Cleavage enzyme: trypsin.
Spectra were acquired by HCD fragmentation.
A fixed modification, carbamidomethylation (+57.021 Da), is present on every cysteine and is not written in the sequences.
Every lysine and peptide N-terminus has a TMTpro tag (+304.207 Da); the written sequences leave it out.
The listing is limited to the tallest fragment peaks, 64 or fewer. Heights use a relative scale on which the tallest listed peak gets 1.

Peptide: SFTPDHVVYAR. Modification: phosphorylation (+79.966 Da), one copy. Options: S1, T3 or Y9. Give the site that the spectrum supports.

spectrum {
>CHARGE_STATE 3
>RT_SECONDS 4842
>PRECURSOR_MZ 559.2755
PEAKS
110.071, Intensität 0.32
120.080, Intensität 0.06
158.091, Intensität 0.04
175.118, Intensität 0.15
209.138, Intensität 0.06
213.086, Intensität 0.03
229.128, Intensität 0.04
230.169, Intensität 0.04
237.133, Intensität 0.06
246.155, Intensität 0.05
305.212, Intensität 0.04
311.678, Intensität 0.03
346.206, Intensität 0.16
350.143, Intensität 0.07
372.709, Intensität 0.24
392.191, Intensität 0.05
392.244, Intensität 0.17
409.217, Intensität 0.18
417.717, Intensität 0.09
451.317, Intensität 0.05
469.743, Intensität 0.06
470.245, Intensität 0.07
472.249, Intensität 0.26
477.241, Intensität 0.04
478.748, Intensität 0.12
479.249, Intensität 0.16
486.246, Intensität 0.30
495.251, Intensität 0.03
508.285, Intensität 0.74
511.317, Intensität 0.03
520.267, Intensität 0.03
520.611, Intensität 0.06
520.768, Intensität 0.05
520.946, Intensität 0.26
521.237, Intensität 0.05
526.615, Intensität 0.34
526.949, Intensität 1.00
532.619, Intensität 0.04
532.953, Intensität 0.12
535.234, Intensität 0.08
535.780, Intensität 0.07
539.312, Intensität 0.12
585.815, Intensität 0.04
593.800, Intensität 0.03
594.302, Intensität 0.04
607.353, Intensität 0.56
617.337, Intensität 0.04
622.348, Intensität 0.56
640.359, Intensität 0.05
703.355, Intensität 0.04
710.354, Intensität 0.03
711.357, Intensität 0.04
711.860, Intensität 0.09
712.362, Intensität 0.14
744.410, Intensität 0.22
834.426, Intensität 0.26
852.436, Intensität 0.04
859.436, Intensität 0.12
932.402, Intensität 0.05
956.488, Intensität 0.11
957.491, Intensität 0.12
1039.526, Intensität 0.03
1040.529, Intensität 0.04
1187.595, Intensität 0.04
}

So it is T3: SFT(ph)PDHVVYAR. The fragment evidence, b(1) at 392.244 and b(2) at 539.312, agrees with T3 but not with S1. The assignment to T3 agrees with y(6)^2 at 372.709, y(4) at 508.285 and y(5) at 607.353, while the assignment to Y9 does not.

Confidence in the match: high, 99%
Annotated peaks: 175.118 = y(1), 246.155 = y(2), 409.217 = y(3), 508.285 = y(4), 607.353 = y(5), 744.410 = y(6), 372.709 = y(6)^2, 859.436 = y(7), 956.488 = y(8), 478.748 = y(8)^2, 392.244 = b(1), 539.312 = b(2), 932.402 = b(5), 535.234 = b(6)^2, 158.091 = y(1)-NH3, 229.128 = y(2)-NH3, 392.191 = y(3)-NH3, 469.743 = y(8)-H2O^2, 1039.526 = y(9)-H3PO4, 520.267 = y(9)-H3PO4^2, 593.800 = y(10)-H3PO4^2, 622.348 = b(3)-H3PO4, 834.426 = b(5)-H3PO4, 486.246 = b(6)-H3PO4^2, 535.780 = b(7)-H3PO4^2, 511.317 = a(2), 526.615 = parent-H3PO4^3, 209.138 = int. HV-CO, 213.086 = int. PD, 237.133 = int. HV, 350.143 = int. PDH, 110.071 = imm. H, 120.080 = imm. F, 305.212 = tag ion, 594.302 = y(10)-H3PO4^2 13C, 957.491 = y(8) 13C, 1040.529 = y(9)-H3PO4 13C